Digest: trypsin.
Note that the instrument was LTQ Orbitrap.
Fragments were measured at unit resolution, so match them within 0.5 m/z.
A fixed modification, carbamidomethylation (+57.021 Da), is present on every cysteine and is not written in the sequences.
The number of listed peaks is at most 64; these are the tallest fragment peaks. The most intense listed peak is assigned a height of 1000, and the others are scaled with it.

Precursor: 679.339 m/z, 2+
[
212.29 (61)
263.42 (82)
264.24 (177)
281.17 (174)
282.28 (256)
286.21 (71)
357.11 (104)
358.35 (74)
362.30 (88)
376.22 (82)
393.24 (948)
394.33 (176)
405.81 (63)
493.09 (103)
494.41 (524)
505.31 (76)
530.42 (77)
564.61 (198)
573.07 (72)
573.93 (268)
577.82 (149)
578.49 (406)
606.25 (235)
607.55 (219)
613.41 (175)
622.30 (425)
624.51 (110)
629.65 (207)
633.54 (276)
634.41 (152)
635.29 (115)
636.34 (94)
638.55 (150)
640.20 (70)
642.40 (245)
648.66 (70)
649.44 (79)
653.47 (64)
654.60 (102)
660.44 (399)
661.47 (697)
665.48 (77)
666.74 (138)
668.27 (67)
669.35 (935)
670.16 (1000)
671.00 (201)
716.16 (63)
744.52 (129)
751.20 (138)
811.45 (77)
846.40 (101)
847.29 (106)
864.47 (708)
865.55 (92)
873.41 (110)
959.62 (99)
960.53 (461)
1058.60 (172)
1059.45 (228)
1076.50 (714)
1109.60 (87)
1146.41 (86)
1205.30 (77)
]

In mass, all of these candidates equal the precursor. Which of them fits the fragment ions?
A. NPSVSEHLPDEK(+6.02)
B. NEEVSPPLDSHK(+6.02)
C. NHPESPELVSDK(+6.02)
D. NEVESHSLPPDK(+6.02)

The answer is A, NPSVSEHLPDEK(+6.02). In terms of matched b and y ions, the counts are 17 for A, 3 for B, 3 for C and 2 for D.

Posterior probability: 99%
Interpreted peaks: [(282.28, "y2"), (494.41, "y4"), (607.55, "y5"), (744.52, "y6"), (873.41, "y7"), (960.53, "y8"), (1146.41, "y10"), (573.93, "y10++"), (622.30, "y11++"), (212.29, "b2"), (751.20, "b7"), (376.22, "b7++"), (864.47, "b8"), (1076.50, "b10"), (264.24, "y2-H2O"), (281.17, "b3-H2O"), (846.40, "b8-H2O"), (1058.60, "b10-H2O"), (1059.45, "y9 or b10-NH3"), (670.16, "precursor-H2O++"), (865.55, "b8 isotope")]